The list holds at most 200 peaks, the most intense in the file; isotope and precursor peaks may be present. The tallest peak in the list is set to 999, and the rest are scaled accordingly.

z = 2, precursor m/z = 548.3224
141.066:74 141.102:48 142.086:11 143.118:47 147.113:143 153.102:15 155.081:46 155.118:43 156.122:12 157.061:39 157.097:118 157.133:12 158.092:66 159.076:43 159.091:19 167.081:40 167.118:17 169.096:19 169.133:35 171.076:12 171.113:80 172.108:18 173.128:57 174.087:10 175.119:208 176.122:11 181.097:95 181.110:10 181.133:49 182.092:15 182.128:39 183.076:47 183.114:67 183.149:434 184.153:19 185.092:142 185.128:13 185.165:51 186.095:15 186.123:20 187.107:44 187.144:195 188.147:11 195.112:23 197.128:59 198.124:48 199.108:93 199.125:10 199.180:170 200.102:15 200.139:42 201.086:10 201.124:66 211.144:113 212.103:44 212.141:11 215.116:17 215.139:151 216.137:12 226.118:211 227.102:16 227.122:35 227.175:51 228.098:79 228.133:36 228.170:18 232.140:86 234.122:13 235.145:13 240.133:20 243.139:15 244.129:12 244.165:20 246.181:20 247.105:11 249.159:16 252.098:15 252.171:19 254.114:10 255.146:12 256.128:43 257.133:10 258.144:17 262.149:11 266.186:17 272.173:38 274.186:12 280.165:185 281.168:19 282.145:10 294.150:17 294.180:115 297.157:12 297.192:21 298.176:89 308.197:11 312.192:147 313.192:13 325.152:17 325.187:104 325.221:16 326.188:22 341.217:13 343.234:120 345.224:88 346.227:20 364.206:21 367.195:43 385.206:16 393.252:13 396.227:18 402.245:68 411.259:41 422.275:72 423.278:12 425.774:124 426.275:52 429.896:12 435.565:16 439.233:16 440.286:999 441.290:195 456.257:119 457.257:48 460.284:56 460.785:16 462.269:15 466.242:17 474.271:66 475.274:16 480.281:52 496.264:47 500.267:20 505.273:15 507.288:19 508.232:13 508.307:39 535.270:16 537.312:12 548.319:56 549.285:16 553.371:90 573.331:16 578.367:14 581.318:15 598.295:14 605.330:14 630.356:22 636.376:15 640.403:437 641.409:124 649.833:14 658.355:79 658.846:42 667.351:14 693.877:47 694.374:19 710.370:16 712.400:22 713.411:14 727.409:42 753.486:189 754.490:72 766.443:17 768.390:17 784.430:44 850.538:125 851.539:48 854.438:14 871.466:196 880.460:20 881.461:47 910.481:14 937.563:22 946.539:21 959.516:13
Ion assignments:
| m/z | ion |
|---|---|
| 141.066 | b2-H2O |
| 147.113 | y1 |
| 159.076 | b2 |
| 228.098 | b3-H2O |
| 228.170 | y2-H2O |
| 246.181 | y2 |
| 280.165 | int(SPI-H2O) |
| 281.168 | int(SPI-H2O) iso1 |
| 294.180 | int(PPV) |
| 298.176 | int(SPI) |
| 308.197 | int(LPP) |
| 312.192 | y6-NH3^2+ |
| 325.152 | b4-H2O |
| 325.221 | y3-H2O |
| 343.234 | y3 |
| 385.206 | int(SSPI) |
| 411.259 | int(PISL) |
| 422.275 | y4-H2O |
| 423.278 | y4-H2O iso1 |
| 425.774 | y8^2+ |
| 426.275 | y8^2+ iso1 |
| 440.286 | y4 |
| 441.290 | y4 iso1 |
| 460.284 | y9-H2O^2+ |
| 460.785 | y9-H2O^2+ iso1 |
| 553.371 | y5 |
| 640.403 | y6 |
| 641.409 | y6 iso1 |
| 753.486 | y7 |
| 754.490 | y7 iso1 |
| 850.538 | y8 |
| 851.539 | y8 iso1 |
| 937.563 | y9 |
Candidate: ASSPISLPPVK
Match probability: 99%
Close rivals: n/a
PTMs: none
Molecular formula: C50H86N12O15
Explained intensity: 39%
Source protein: Legumain (LGMN, F6QSX9)
Neutral mass: 1094.630 Da
Order not fixed by the main ion series: A1-S2

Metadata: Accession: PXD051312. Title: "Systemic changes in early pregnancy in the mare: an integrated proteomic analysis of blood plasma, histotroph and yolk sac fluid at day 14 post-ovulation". Source organism: Equus caballus. Proteins were digested with trypsin. Fragmented by HCD.